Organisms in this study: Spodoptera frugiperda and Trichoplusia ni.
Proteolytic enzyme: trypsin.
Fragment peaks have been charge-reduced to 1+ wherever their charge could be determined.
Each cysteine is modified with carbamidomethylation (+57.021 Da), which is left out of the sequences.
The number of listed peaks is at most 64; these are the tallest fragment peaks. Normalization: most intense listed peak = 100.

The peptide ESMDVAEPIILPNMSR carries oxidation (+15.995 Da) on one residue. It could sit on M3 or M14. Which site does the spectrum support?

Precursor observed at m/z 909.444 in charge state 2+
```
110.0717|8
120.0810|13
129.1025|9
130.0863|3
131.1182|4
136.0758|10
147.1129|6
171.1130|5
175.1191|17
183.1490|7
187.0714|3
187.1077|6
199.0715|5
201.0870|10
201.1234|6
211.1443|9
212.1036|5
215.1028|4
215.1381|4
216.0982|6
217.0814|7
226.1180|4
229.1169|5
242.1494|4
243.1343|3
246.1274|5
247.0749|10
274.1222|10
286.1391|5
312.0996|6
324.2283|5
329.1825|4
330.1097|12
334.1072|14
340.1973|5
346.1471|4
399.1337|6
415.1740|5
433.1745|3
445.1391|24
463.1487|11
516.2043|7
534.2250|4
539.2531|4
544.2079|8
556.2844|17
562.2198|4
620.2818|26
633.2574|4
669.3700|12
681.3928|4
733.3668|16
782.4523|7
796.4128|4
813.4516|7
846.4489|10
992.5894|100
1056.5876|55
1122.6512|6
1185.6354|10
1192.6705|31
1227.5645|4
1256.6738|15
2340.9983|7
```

M14 accounts for y5+ at 620.2818, y6+ at 733.3668 and y9+ at 1056.5876, which M3 cannot do. Answer: M14 (ESMDVAEPIILPNM(ox)SR).

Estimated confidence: 99%
Peak identities:
175.1191: y1+
620.2818: y5+
733.3668: y6+
846.4489: y7+
1056.5876: y9+
1185.6354: y10+
1256.6738: y11+
217.0814: b2+
463.1487: b4+
562.2198: b5+
633.2574: b6+
556.2844: y5-CH4SO+
782.4523: y7-CH4SO+
992.5894: y9-CH4SO+
1192.6705: y11-CH4SO+
669.3700: y12-H2O++
199.0715: b2-H2O+
330.1097: b3-H2O+
445.1391: b4-H2O+
544.2079: b5-H2O+
534.2250: a5+
286.1391: internal DVA
324.2283: internal PII
334.1072: internal SMD
433.1745: internal SMDV